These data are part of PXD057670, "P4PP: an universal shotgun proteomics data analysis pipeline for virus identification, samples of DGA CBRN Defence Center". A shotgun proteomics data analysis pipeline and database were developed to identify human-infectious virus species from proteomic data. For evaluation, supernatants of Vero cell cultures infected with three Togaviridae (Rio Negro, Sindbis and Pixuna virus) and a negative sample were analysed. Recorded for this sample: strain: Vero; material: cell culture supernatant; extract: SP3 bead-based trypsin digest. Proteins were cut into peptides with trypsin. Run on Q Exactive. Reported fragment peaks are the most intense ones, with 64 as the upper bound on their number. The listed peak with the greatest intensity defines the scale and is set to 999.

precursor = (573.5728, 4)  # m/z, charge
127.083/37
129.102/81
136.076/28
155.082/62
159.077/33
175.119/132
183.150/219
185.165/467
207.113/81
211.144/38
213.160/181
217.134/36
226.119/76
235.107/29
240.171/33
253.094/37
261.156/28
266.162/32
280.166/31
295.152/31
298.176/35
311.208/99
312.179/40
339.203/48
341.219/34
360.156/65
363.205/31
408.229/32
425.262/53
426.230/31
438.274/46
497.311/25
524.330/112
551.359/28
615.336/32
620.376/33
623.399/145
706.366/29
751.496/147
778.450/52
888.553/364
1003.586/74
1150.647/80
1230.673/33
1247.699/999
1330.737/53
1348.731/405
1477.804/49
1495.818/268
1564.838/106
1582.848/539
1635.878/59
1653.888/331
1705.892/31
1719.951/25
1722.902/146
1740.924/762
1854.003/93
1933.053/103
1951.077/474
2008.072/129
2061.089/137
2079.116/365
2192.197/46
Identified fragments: y1 at 175.12; y2 at 312.18; y3 at 425.26; y4 at 524.33; y5 at 623.40; y6 at 751.50; y7 at 888.55; y8 at 1003.59; y9 at 1150.65; y10 at 1247.70; y12 at 1495.82; y13 at 1582.85; y14 at 1653.89; y15 at 1740.92; y16 at 1854.00; y17 at 1951.08; y18 at 2008.07; y19 at 2079.12; y20 at 2192.20; b2 at 213.16; b4 at 341.22; b5 at 438.27; b6 at 551.36; y2-NH3 at 295.15; y10-NH3 at 1230.67; y11-H2O at 1330.74; y12-H2O at 1477.80; y13-H2O at 1564.84; y14-H2O at 1635.88; y15-H2O at 1722.90; y17-H2O at 1933.05; y19-H2O at 2061.09; b7-H2O at 620.38; b9-H2O at 778.45; a2 at 185.17; internal-GP at 155.08; internal-SA at 159.08; internal-PI-CO at 183.15; internal-SF-CO at 207.11; internal-PI at 211.14; internal-AGP at 226.12; internal-SF at 235.11; internal-DH at 253.09; internal-HK at 266.16; internal-PIS-H2O at 280.17; internal-PIS at 298.18; internal-IAGP at 339.20; internal-PFD at 360.16
Leading candidate: VIAGPISASFTPFDHKVVIHR
Probability correct: 99%
PTMs: none
Formula: C107H167N29O27
Bond coverage: 19 of 20
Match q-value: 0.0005
Order taken from the database: F10-T11